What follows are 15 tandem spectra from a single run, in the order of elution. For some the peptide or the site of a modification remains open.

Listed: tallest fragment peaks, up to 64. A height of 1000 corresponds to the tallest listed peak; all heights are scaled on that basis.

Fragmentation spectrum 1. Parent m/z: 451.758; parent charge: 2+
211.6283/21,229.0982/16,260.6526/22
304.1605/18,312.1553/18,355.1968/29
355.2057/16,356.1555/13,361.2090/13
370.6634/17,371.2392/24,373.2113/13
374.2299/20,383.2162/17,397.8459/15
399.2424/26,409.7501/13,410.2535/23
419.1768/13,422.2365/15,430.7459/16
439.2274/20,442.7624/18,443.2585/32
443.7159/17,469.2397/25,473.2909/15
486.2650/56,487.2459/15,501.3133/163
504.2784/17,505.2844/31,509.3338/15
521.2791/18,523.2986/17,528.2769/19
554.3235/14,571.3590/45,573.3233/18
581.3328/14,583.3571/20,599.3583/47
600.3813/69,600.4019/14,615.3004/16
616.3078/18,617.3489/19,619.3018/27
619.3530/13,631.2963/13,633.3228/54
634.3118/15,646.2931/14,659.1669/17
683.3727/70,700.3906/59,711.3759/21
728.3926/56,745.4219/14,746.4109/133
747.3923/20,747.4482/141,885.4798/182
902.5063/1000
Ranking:
1. RLESLER (0.99)
Molecular formula: C37H67N13O13; Species: Caulobacter vibrioides; Stretches of unproven order: none
Fragment matches:
304.1605 → y2+
504.2784 → y4+
633.3228 → y5+
746.4109 → y6+
399.2424 → b3+
486.2650 → b4+
599.3583 → b5+
728.3926 → b6+
487.2459 → y4-NH3+
615.3004 → y5-H2O+
469.2397 → b4-NH3+
581.3328 → b5-H2O+
711.3759 → b6-NH3+
371.2392 → a3+
571.3590 → a5+
902.5063 → prec+

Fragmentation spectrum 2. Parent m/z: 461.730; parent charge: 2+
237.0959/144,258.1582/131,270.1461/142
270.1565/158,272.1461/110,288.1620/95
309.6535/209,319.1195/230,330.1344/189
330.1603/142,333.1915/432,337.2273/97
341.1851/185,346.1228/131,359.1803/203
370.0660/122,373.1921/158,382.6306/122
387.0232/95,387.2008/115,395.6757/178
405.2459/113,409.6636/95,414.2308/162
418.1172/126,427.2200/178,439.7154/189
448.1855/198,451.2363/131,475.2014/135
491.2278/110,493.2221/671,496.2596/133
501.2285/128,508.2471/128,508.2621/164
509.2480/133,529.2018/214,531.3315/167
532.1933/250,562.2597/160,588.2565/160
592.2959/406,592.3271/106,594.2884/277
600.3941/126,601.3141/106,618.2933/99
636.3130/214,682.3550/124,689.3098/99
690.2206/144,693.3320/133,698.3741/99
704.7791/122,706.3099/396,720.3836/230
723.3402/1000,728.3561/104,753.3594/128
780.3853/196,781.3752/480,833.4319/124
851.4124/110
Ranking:
1. AASTVC(+57.02)WK (0.90)
Molecular formula: C40H63N11O12S; Species: Caulobacter vibrioides; Stretches of unproven order: W7-K8
Fragment matches:
333.1915 → y2+
493.2221 → y3+
592.2959 → y4+
693.3320 → y5+
780.3853 → y6+
851.4124 → y7+

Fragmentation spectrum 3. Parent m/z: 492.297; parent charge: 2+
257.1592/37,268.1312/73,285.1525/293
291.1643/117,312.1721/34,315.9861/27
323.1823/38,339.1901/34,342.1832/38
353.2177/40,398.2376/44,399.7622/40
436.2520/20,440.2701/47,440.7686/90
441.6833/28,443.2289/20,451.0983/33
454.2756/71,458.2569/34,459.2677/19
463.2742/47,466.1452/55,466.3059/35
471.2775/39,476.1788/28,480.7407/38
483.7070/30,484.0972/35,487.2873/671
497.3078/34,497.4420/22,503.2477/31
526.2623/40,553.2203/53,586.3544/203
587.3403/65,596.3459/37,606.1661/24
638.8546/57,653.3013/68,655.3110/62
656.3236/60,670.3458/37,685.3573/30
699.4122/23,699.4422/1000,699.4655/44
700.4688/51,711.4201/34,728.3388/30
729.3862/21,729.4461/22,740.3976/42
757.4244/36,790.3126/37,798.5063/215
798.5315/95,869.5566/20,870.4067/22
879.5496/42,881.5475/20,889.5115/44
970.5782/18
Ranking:
1. NAVIVPVGSK (0.99)
Molecular formula: C44H78N12O13; Species: Caulobacter vibrioides; Stretches of unproven order: P6-V7, G8-K10
Fragment matches:
291.1643 → y3+
487.2873 → y5+
586.3544 → y6+
699.4422 → y7+
798.5063 → y8+
399.7622 → y8++
869.5566 → y9+
285.1525 → b3+
398.2376 → b4+
497.3078 → b5+
268.1312 → b3-NH3+
257.1592 → a3+
353.2177 → int(VPVG)

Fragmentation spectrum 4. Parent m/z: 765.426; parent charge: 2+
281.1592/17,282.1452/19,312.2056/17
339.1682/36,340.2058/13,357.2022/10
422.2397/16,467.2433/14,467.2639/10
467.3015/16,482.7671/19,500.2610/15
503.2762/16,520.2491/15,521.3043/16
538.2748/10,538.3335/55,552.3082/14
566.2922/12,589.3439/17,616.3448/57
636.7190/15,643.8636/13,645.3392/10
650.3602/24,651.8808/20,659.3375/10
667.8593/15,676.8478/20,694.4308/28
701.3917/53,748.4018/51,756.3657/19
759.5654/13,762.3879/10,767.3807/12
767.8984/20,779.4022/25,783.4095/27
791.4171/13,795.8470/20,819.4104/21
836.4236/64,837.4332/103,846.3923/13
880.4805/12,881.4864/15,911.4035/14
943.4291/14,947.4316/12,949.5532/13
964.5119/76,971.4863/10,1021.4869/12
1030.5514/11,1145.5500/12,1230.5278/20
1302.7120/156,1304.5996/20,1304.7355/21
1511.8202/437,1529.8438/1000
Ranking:
1. QVAGPIKGELAQYR (0.99)
Molecular formula: C68H112N20O20; Species: Caulobacter vibrioides; Stretches of unproven order: G4-I6, L10-R14
Fragment matches:
650.3602 → y5+
779.4022 → y6+
836.4236 → y7+
964.5119 → y8+
482.7671 → y8++
616.3448 → y11++
1302.7120 → y12+
701.3917 → y13++
694.4308 → b7+
880.4805 → b9+
520.2491 → y4-NH3+
762.3879 → y6-NH3+
819.4104 → y7-NH3+
281.1592 → b3-H2O+
282.1452 → b3-NH3+
339.1682 → b4-NH3+
1529.8438 → prec+

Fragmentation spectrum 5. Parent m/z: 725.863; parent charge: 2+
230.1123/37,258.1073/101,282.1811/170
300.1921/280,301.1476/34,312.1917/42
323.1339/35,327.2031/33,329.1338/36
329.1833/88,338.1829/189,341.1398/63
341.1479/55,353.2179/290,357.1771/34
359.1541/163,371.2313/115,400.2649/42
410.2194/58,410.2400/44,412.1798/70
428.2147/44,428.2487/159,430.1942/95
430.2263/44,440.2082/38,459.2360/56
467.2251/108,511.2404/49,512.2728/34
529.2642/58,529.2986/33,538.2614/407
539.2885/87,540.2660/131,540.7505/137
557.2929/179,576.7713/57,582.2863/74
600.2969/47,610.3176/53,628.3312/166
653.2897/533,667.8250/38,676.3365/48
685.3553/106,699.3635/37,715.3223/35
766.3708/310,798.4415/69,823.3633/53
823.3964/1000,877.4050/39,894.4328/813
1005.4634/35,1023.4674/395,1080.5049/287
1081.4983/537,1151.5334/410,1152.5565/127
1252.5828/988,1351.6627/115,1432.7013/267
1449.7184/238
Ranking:
1. VVTAGEAGLDAEYR (0.99)
Molecular formula: C62H99N17O23; Species: Caulobacter vibrioides; Stretches of unproven order: Y13-R14
Fragment matches:
338.1829 → y2+
467.2251 → y3+
538.2614 → y4+
653.2897 → y5+
766.3708 → y6+
823.3964 → y7+
894.4328 → y8+
1023.4674 → y9+
1080.5049 → y10+
540.7505 → y10++
1151.5334 → y11+
1252.5828 → y12+
1351.6627 → y13+
676.3365 → y13++
300.1921 → b3+
371.2313 → b4+
428.2487 → b5+
557.2929 → b6+
628.3312 → b7+
685.3553 → b8+
798.4415 → b9+
877.4050 → y8-NH3+
1005.4634 → y9-H2O+
667.8250 → y13-NH3++
282.1811 → b3-H2O+
353.2179 → b4-H2O+
410.2400 → b5-H2O+
539.2885 → b6-H2O+
610.3176 → b7-H2O+
529.2986 → a6+
230.1123 → int(TAG)
258.1073 → int(AGE)
329.1833 → int(VTAG)
357.1771 → int(AGLD)
359.1541 → int(TAGE)

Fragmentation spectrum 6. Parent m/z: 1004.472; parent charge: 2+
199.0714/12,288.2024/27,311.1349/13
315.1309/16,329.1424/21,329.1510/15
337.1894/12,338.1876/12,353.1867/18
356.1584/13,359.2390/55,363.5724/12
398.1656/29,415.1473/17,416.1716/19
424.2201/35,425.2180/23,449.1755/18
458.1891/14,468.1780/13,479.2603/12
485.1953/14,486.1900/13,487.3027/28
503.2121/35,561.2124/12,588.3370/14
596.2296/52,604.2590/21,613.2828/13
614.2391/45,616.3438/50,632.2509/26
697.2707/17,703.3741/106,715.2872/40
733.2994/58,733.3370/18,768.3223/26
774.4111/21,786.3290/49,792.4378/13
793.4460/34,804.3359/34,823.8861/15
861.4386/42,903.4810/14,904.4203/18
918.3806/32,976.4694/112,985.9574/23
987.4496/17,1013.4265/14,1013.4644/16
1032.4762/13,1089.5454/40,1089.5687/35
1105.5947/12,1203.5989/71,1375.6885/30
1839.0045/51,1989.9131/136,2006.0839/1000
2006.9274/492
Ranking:
1. EAQSSETANLDSASEQALR via the M+1 peak (0.90)
Molecular formula: C79H131N25O36; Stretches of unproven order: E1-Q3, L18-R19
Fragment matches:
288.2024 → y2+
359.2390 → y3+
487.3027 → y4+
616.3438 → y5+
703.3741 → y6+
774.4111 → y7+
861.4386 → y8+
976.4694 → y9+
1089.5454 → y10+
1203.5989 → y11+
1375.6885 → y13+
329.1424 → b3+
416.1716 → b4+
503.2121 → b5+
632.2509 → b6+
733.2994 → b7+
804.3359 → b8+
918.3806 → b9+
311.1349 → b3-H2O+
398.1656 → b4-H2O+
485.1953 → b5-H2O+
486.1900 → b5-NH3+
614.2391 → b6-H2O+
715.2872 → b7-H2O+
786.3290 → b8-H2O+
1013.4644 → b10-H2O+
604.2590 → a6+
2006.9274 → prec+

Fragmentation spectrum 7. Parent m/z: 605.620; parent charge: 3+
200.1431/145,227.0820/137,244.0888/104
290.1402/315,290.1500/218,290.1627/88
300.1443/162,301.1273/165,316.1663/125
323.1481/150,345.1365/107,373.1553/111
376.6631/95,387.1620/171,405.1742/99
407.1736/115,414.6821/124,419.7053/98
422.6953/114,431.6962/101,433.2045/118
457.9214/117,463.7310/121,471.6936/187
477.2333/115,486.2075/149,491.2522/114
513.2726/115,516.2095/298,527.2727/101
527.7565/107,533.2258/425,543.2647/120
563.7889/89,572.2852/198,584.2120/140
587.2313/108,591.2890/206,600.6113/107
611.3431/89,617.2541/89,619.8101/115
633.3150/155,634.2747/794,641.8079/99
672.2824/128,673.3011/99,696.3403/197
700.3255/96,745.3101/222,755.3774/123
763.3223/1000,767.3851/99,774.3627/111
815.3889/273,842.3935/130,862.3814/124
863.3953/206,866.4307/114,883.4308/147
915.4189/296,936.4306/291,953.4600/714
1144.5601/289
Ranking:
1. WGYGHAPLAVETQDDR (0.99)
Molecular formula: C80H115N23O26; Species: Caulobacter vibrioides; Stretches of unproven order: W1-Y3, G4-H5, P7-A9, D15-R16
Fragment matches:
290.1500 → y2+
405.1742 → y3+
533.2258 → y4+
634.2747 → y5+
763.3223 → y6+
862.3814 → y7+
431.6962 → y7++
572.2852 → y10++
407.1736 → b3+
301.1273 → b5++
672.2824 → b6+
953.4600 → b9+
477.2333 → b9++
591.2890 → b11++
641.8079 → b12++
387.1620 → y3-H2O+
516.2095 → y4-NH3+
617.2541 → y5-NH3+
745.3101 → y6-H2O+
373.1553 → y6-H2O++
422.6953 → y7-H2O++
915.4189 → y8-H2O+
696.3403 → y13-NH3++
345.1365 → int(TQD)

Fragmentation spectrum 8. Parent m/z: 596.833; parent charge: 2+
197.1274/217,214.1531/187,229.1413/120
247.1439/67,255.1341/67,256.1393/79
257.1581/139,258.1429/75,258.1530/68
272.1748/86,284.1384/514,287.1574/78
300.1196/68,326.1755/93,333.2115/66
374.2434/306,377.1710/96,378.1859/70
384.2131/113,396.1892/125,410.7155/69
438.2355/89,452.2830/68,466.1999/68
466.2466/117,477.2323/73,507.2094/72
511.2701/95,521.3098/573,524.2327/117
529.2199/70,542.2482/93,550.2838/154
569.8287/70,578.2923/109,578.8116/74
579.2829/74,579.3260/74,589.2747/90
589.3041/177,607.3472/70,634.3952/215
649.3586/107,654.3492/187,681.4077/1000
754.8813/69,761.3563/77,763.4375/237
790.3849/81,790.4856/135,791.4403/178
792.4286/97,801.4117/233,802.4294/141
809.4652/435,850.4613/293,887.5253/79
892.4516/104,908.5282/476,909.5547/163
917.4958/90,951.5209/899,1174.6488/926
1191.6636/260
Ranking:
1. QITSEIFVQK (0.99)
Molecular formula: C54H89N13O17; Species: Caulobacter vibrioides; Stretches of unproven order: Q1-I2, V8-K10
Fragment matches:
374.2434 → y3+
521.3098 → y4+
634.3952 → y5+
763.4375 → y6+
850.4613 → y7+
951.5209 → y8+
258.1429 → y2-NH3+
326.1755 → b3-NH3+
542.2482 → b5-NH3+
654.3492 → b6-H2O+
801.4117 → b7-H2O+
214.1531 → a2+

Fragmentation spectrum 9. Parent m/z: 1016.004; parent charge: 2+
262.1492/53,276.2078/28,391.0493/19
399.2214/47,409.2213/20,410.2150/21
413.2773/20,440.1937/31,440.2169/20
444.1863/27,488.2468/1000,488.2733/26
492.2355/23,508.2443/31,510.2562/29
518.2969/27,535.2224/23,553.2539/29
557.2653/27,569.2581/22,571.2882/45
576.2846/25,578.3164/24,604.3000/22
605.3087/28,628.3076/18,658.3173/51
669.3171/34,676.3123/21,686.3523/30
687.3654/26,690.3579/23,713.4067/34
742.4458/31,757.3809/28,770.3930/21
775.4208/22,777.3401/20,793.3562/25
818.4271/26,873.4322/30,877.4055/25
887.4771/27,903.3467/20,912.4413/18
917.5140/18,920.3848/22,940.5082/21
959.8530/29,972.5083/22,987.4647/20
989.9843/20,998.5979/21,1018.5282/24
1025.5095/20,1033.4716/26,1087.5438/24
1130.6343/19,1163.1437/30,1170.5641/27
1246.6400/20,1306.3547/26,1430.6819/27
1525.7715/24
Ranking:
1. AIDVIDEAGASQM(+15.99)LLPESR (0.90)
Molecular formula: C85H143N23O32S; Species: Caulobacter vibrioides; Stretches of unproven order: A1-V4, I5-Q12, M13-L14, P16-E17, S18-R19
Fragment matches:
262.1492 → y2+
488.2468 → y4+
399.2214 → b4+
1170.5641 → b12+
1430.6819 → b14+
1525.7715 → b15-H2O+

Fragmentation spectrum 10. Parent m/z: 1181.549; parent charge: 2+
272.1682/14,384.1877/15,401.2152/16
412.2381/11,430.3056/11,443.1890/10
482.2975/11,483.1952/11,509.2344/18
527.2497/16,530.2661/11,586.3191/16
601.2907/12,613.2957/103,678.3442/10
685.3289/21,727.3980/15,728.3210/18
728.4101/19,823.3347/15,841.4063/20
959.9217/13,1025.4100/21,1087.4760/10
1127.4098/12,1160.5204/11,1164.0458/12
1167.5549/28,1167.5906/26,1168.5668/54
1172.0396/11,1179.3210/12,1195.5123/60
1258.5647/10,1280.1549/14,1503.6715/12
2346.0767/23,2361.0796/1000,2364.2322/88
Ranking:
1. AC(+57.02)AFC(+57.02)NVTTGLPTQLDPDEPR (0.90)
Molecular formula: C99H156N28O35S2; Species: Caulobacter vibrioides; Stretches of unproven order: A1-V7, G10-L11, P12-Q14, P17-D18, P20-R21
Fragment matches:
272.1682 → y2+
401.2152 → y3+
613.2957 → y5+
728.3210 → y6+
841.4063 → y7+
1167.5549 → y10+
823.3347 → b7+
1025.4100 → b9+
1195.5123 → b11+
384.1877 → y3-NH3+
1503.6715 → b14-H2O+

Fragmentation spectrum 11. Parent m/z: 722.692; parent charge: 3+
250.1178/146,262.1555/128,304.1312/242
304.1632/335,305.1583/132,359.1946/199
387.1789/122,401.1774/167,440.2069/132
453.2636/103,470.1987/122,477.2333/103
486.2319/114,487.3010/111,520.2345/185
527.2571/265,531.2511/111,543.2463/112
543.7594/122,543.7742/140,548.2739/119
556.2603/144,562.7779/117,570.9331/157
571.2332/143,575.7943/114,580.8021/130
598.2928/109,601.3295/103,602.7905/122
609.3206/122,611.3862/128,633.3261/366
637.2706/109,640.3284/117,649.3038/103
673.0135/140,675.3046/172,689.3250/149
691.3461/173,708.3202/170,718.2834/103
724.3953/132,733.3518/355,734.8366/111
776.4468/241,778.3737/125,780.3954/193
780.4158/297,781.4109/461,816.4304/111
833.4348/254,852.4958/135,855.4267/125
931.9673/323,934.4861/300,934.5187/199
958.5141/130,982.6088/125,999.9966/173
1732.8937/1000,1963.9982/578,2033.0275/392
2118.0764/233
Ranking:
1. MATMTAPWDKVTVTLTDER (0.90)
Molecular formula: C93H152N24O31S2; Species: Caulobacter vibrioides; Stretches of unproven order: M1-A2, M4-A6, P7-V11, V13-T14, T16-D17, E18-R19
Fragment matches:
304.1632 → y2+
520.2345 → y4+
633.3261 → y5+
833.4348 → y7+
934.4861 → y8+
780.4158 → y13++
1963.9982 → y17+
304.1312 → b3+
931.9673 → b17++
401.1774 → y3-H2O+
816.4304 → y7-NH3+

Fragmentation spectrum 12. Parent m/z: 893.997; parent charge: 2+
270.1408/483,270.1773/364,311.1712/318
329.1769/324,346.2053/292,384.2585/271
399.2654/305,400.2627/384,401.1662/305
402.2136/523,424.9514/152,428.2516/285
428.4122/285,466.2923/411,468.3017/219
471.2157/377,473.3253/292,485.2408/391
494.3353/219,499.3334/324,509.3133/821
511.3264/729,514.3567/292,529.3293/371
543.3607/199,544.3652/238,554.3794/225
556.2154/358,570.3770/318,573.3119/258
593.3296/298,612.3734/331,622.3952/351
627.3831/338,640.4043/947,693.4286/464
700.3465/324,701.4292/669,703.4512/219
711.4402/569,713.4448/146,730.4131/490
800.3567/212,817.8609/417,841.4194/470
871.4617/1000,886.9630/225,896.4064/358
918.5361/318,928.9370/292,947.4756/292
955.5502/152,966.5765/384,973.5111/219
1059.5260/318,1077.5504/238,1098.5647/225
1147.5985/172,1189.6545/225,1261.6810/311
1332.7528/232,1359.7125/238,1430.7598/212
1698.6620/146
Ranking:
1. GASLVVLAC(+57.02)NTASAIALR (0.90)
Molecular formula: C76H135N23O24S; Species: Caulobacter vibrioides; Stretches of unproven order: G1-L4, V6-L7, N10-T11, A12-S13, A14-R18
Fragment matches:
543.3607 → y5+
701.4292 → y7+
1147.5985 → y11+
329.1769 → b4+
428.2516 → b5+
640.4043 → b7+
711.4402 → b8+
871.4617 → b9+
612.3734 → y6-H2O+
1059.5260 → y10-NH3+
311.1712 → b4-H2O+
509.3133 → b6-H2O+
622.3952 → b7-H2O+
693.4286 → b8-H2O+

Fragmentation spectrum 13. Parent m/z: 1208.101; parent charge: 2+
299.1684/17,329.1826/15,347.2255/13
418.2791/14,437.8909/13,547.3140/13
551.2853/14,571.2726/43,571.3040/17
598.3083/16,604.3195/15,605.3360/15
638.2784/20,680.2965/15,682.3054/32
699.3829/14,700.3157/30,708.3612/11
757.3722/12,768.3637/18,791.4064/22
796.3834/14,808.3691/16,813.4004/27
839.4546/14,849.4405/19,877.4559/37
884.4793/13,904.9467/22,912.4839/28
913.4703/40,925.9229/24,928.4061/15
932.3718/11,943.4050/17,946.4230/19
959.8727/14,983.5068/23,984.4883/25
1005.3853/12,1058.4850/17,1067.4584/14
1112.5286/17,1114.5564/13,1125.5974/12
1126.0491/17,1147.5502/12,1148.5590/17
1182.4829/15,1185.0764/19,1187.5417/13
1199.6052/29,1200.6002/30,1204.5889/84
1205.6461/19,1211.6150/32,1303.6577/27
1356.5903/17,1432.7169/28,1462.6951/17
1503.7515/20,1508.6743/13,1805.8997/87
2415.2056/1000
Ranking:
1. SPLSADELVAEVGAAQSWGEATVK (0.90)
Molecular formula: C105H167N27O38; Species: Caulobacter vibrioides; Stretches of unproven order: S1-D6, G13-Q16, S17-W18, E20-A21, T22-K24
Fragment matches:
347.2255 → y3+
547.3140 → y5+
604.3195 → y6+
877.4559 → y8+
1204.5889 → y12+
1303.6577 → y13+
1432.7169 → y14+
1503.7515 → y15+
571.2726 → b6+
700.3157 → b7+
813.4004 → b8+
912.4839 → b9+
983.5068 → b10+
1112.5286 → b11+
1211.6150 → b12+
849.4405 → y17-H2O++
682.3054 → b7-H2O+
884.4793 → a9+
1199.6052 → prec-NH3++
2415.2056 → prec+

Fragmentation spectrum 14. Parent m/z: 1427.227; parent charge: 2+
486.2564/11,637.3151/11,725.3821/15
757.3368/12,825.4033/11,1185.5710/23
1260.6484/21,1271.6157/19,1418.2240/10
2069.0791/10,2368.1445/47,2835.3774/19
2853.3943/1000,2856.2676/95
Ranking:
1. LAEAEAGDTQALTPEVVDAEQIAAVVSR (0.60)
Fragment matches:
757.3368 → b8+
1271.6157 → b13+
1418.2240 → prec-H2O++

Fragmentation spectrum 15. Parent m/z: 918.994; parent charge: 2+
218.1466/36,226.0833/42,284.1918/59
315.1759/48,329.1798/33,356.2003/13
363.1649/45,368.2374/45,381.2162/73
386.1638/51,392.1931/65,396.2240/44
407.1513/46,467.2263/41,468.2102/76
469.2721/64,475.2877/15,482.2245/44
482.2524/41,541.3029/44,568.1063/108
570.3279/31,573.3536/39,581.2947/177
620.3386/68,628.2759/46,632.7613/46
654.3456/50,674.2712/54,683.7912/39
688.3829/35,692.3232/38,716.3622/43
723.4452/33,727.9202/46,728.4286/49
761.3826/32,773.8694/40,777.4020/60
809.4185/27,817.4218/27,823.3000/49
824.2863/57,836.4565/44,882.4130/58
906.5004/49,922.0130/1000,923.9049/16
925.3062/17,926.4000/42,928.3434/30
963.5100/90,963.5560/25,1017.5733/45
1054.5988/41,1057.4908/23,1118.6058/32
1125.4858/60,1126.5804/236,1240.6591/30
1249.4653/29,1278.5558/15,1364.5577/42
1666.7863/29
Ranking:
1. AVAENIIYGAFDILEAK (0.90)
Molecular formula: C85H133N19O26; Species: Caulobacter vibrioides; Stretches of unproven order: A1-I6, A10-F11, I13-E15, A16-K17
Fragment matches:
218.1466 → y2+
573.3536 → y5+
688.3829 → y6+
906.5004 → y8+
963.5100 → y9+
482.2524 → y9++
1126.5804 → y10+
620.3386 → y11++
329.1798 → y3-H2O+
467.2263 → b5-H2O+
468.2102 → b5-NH3+
581.2947 → b6-NH3+

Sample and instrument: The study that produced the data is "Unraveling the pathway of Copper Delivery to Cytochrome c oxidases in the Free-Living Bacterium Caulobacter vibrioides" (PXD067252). This one is from Caulobacter vibrioides NA1000. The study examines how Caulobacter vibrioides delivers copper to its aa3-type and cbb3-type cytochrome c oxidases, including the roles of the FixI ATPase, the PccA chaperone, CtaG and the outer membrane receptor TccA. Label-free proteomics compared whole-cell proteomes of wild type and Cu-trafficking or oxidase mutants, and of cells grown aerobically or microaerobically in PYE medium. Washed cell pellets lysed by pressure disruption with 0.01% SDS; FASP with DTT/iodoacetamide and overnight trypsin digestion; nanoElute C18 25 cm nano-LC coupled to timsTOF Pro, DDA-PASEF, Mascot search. The sample: strain: NA1000; material: whole cells. Proteolysis: trypsin. These spectra were measured on timsTOF Pro.